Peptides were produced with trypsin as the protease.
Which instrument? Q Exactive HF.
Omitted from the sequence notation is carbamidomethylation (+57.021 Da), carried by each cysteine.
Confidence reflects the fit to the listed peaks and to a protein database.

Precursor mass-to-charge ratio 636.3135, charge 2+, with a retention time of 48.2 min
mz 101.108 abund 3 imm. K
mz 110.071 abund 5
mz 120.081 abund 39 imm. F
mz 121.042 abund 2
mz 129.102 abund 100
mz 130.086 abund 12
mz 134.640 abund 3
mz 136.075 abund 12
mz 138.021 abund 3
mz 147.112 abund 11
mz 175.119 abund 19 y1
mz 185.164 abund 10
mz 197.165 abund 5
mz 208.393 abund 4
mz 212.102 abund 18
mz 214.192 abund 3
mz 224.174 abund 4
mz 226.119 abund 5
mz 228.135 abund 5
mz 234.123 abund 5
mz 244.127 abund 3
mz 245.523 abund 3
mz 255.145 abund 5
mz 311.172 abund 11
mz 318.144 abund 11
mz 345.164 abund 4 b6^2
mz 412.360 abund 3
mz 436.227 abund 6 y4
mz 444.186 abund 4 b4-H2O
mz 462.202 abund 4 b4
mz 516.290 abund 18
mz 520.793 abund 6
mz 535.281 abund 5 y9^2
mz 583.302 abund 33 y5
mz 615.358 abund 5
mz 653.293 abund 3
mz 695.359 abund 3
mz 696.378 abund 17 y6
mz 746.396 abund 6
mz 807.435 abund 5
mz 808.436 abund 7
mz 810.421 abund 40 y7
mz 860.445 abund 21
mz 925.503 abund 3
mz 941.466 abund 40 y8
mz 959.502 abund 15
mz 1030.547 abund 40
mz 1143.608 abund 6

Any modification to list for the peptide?
Negative.

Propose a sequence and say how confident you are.
SDKMNIFGGFR
How sure: 99%
Probable second peptide in the scan: KLAVNMVPFPR (2+, m/z 636.37): y4 516.290, y5 615.358, y6 746.396, y7 860.445, y8 959.502, y9 1030.547